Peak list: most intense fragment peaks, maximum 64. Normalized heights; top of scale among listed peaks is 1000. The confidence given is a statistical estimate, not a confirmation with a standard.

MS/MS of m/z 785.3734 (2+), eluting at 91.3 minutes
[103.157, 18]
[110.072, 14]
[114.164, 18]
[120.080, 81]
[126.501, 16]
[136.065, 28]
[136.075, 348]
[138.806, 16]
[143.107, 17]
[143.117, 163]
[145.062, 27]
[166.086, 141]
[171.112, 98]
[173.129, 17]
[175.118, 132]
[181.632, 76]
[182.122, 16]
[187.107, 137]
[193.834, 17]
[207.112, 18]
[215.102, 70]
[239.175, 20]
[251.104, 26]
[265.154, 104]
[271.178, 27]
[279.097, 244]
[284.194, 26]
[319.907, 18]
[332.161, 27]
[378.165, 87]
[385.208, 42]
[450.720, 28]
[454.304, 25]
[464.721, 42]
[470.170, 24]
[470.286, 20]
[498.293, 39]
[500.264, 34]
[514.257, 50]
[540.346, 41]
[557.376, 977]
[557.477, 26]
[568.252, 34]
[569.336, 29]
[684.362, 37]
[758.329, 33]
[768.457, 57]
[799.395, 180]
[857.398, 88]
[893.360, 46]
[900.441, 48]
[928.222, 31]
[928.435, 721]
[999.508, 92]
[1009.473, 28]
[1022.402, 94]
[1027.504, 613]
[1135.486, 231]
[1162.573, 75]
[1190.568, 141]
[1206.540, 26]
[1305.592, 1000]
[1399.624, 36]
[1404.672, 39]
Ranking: {"AVLERDDEVYDVF": "99%"}
Modified residues: none
Formula: C70H104N16O25
Precursor error: -2.3 ppm
Matched intensity: 65%
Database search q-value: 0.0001
Measured neutral mass: 1568.732 Da
Termini: one end was not made by the enzyme
Stretches of unproven order: A1-V2, E4-R5
Marked peaks: 120.080 [imm. F], 136.075 [imm. Y], 143.117 [a2+], 166.086 [y1+], 171.112 [b2+], 187.107 [internal DV-CO], 215.102 [internal DV], 251.104 [internal YD-CO], 265.154 [y2+], 279.097 [internal YD], 284.194 [b3+], 378.165 [internal VYD], 464.721 [b8++], 514.257 [b9++], 569.336 [b5+], 684.362 [b6+], 799.395 [b7+], 900.441 [a8+], 928.435 [b8+], 999.508 [a9+], 1027.504 [b9+], 1162.573 [a10+], 1190.568 [b10+], 1305.592 [b11+], 1399.624 [y11+], 1404.672 [b12+]

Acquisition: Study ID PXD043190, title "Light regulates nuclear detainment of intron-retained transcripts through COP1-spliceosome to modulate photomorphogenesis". Species: Arabidopsis thaliana. The study asks how light and the E3 ligase COP1 control intron retention and nuclear detainment of intron-retained transcripts through the spliceosome during Arabidopsis seedling photomorphogenesis. For this proteomics part, tagged dominant cop1-6 suppressor proteins (DCS1–DCS6) were immunoprecipitated from overexpression lines, and co-purified proteins were identified to define the DCS interactomes and their links to the spliceosome. Experimental condition: genotype: DCS1 overexpression (YFP tag); treatment: immunoprecipitation bait DCS1 (YFP tag). The digestion used trypsin. Run on Orbitrap Fusion, fragmented with HCD.